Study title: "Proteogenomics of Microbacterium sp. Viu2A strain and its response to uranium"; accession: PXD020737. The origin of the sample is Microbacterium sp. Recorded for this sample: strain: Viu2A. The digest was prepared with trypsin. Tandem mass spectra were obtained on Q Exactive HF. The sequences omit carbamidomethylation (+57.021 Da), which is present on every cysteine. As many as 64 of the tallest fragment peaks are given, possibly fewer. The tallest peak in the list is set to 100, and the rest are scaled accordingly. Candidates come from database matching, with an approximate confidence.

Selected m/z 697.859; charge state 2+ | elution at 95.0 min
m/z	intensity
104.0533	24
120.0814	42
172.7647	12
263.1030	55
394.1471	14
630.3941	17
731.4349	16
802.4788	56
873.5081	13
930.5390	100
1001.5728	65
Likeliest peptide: FDMAGAATSLAAIR
Probability: 0.99
Could also be: none close
Modified residues: none
Elemental formula: C60H99N17O19S
Bonds covered: 7 of 13
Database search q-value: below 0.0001
Order not shown by the fragments: F1-D2, S9-R14
Ions assigned:
- 104.05: imm. M
- 120.08: imm. F
- 263.10: b2+
- 394.15: b3+
- 630.39: y6+
- 731.43: y7+
- 802.48: y8+
- 873.51: y9+
- 930.54: y10+
- 1001.57: y11+